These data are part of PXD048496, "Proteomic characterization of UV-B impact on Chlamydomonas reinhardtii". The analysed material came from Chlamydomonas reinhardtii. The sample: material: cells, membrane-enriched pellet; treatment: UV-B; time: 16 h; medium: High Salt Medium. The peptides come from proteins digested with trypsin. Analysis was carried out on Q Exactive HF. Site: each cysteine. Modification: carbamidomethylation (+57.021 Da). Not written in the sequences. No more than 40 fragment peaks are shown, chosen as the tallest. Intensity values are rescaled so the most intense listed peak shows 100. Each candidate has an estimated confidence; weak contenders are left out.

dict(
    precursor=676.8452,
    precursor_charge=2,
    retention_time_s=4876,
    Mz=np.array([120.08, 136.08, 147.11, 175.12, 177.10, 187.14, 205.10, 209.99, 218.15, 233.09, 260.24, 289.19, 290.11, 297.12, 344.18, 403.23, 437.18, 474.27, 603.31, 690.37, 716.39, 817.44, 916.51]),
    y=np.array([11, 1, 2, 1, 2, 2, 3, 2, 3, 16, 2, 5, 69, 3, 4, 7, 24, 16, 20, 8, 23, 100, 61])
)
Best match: [Formyl]-GFGFVTLEANAAK
Probability correct: 85%
Could also be: something else, probability 15%
Formula: C62H93N15O19 | Calculated monoisotopic mass: 1351.6772 Da | Error: -1.0 ppm | Matched intensity: 95% | Cleavages seen: 11 of 12 | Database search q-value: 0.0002 | Source protein: RRM domain-containing protein (CHLRE_09g392350v5, A0A2K3DDE6) | Residues: 45-57 | Species: Chlamydomonas reinhardtii
Marked peaks: immonium F (120.08) | y1 (147.11) | a2 (205.10) | y2 (218.15) | b2 (233.09) | y3 (289.19) | b3 (290.11) | TLE internal (344.18) | y4 (403.23) | b4 (437.18) | y5 (474.27) | y6 (603.31) | y7 (716.39) | y8 (817.44) | y9 (916.51)